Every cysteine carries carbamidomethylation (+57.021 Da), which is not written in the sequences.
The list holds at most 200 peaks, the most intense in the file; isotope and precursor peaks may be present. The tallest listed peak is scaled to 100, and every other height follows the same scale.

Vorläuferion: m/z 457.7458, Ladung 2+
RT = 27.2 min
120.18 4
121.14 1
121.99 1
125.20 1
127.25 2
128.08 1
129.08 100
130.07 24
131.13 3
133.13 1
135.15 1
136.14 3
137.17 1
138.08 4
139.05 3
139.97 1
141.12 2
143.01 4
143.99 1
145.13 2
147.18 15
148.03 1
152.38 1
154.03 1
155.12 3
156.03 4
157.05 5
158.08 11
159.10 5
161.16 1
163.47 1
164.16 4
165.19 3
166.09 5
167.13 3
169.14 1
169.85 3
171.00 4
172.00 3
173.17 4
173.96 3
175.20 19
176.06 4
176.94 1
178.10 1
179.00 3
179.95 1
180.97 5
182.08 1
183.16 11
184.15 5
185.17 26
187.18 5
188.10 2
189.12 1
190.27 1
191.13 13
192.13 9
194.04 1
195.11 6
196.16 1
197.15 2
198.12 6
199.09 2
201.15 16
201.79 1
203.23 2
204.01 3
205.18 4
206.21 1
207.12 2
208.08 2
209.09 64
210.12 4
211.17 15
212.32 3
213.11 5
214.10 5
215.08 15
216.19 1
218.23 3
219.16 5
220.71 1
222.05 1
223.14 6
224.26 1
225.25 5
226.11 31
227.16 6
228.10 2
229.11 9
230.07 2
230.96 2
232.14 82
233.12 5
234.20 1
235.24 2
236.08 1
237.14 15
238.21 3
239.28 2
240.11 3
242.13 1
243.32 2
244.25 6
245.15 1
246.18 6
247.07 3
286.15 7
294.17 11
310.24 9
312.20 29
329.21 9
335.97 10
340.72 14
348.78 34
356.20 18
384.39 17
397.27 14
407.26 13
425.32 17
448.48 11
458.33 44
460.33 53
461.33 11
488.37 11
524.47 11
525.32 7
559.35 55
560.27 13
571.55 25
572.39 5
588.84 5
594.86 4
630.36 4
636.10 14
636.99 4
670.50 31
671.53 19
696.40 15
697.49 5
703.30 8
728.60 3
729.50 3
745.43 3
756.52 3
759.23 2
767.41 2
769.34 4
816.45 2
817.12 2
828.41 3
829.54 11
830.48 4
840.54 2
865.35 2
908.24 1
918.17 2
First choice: FAHVLDGR (99%)
PTMs: none
Molecular formula: C41H63N13O11
Error: +0.1 ppm
Bonds covered: 6 of 7
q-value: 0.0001
Species: Mycolicibacterium smegmatis
Order taken from the database: L5-D6
Peak assignments: 158.08: y1-NH3 | 175.20: y1 | 191.13: a2 | 201.15: b2-H2O | 219.16: b2 | 232.14: y2 | 329.21: y3-H2O | 348.78: y6(2+) | 356.20: b3 | 384.39: y7(2+) | 460.33: y4 | 461.33: y4 M+1 | 559.35: y5 | 560.27: y5 M+1 | 696.40: y6 | 697.49: y6 M+1 | 767.41: y7

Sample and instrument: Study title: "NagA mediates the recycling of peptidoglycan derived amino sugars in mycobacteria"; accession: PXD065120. Organism: Mycolicibacterium smegmatis. Experimental condition: material: whole cells; medium: Middlebrook 7H9; time: mid-exponential phase (OD600 0.8); genotype: wild type. The proteins were cleaved with trypsin. Analysis was carried out on Orbitrap Fusion. MS2 resolution: low (0.5 m/z tolerance).